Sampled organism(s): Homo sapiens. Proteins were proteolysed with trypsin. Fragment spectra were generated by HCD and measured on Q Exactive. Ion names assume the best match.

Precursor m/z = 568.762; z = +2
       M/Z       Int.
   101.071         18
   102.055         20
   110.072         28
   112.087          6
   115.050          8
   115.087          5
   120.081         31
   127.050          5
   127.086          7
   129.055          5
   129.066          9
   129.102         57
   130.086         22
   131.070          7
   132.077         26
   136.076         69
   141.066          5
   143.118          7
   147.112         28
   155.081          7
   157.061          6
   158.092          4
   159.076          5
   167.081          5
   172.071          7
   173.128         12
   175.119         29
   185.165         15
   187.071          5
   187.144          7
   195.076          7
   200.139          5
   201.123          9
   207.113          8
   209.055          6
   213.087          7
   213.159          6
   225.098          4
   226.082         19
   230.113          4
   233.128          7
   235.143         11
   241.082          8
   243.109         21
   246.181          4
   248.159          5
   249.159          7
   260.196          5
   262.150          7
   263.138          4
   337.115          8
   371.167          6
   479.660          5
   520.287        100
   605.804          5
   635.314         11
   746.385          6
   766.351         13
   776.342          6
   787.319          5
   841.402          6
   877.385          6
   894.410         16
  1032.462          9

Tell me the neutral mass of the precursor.
Subtract 1.00728 from the m/z and multiply the result by 2: 1135.509 Da.

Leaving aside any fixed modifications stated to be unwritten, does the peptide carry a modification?
No, there is none to report.

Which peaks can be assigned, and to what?
101.071 = immonium Q, 112.087 = immonium R-NH3, 120.081 = immonium F, 158.092 = y1-NH3, 175.119 = y1, 225.098 = b2-H2O, 226.082 = b2-NH3, 243.109 = b2, 371.167 = b3, 520.287 = y4, 635.314 = y5, 766.351 = y6, 877.385 = y7-NH3, 894.410 = y7

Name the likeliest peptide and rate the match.
1. NQQMDPFTR - confident

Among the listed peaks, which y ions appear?
y1, y4, y5, y6 and y7.

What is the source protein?
RNA polymerase-associated protein RTF1 homolog (RTF1, Q92541), residues 588 to 596.